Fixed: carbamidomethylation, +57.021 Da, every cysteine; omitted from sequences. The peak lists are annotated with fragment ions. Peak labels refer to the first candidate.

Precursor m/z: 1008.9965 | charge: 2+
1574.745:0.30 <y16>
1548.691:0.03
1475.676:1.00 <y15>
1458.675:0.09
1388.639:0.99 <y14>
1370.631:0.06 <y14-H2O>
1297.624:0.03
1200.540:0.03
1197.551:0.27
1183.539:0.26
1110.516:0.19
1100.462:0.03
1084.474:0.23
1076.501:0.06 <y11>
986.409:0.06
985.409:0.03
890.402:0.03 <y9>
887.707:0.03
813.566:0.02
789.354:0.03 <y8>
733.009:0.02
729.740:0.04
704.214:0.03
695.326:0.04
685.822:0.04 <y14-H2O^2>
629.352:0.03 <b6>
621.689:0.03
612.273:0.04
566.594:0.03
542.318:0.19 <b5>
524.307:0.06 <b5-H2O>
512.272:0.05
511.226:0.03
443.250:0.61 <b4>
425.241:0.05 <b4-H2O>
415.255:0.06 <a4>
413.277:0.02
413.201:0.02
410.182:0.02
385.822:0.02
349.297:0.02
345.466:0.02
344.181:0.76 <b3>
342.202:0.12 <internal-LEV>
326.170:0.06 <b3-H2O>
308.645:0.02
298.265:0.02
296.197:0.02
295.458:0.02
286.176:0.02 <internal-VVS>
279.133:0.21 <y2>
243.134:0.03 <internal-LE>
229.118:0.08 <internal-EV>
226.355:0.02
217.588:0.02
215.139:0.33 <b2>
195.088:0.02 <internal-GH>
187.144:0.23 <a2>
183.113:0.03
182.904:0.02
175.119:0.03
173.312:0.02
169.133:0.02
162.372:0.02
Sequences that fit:
1) TLEVVSPSQSVTGSAGHTPY	probable, 90%
PTMs: none
Matched intensity: 73%
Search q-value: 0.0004
Taxon: Mus musculus
Specificity: one end was not made by the enzyme

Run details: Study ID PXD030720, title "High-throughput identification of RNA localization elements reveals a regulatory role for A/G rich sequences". The origin of the sample is Mus musculus. Sample conditions: material: RNA pull-down eluate from differentiated neuronal cell lysate; extract: desthiobiotinylated RNA affinity purification. The digestion used trypsin. MS used: Q Exactive HF. Processing: isotope clusters collapsed and converted to charge 1; other peaks left as measured.